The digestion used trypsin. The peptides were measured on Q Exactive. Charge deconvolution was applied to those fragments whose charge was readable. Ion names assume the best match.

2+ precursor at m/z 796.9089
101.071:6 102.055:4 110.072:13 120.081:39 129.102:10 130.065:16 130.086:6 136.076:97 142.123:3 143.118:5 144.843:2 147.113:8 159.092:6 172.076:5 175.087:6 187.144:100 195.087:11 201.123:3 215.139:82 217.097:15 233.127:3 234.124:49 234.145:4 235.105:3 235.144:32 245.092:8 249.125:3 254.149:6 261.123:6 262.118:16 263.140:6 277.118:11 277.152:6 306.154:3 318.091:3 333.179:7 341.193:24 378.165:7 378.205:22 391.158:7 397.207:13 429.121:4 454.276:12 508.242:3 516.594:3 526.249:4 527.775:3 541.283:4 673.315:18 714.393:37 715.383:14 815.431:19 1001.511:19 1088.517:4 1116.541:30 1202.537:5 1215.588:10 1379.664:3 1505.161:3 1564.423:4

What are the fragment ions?
imm(H) = 110.072, y1-H2O = 129.102, y1-NH3 = 130.086, imm(Y) = 136.076, y1 = 147.113, imm(W) = 159.092, a2 = 187.144, int GH = 195.087, b2 = 215.139, int PY-CO = 233.127, int YV-CO = 235.144, int PY = 261.123, int YV = 263.140, int LY = 277.152, y3 = 341.193, int YVD = 378.165, b3 = 378.205, y4 = 454.276, y6 = 714.393, y7 = 815.431, y8 = 1001.511, y9 = 1116.541

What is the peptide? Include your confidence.
TLYVDWTPYIGHK - 99%

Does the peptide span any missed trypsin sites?
None.

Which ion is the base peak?
m/z 187.144 is due to a2, that is, the first 2 residues (TL), charge 1+, minus CO.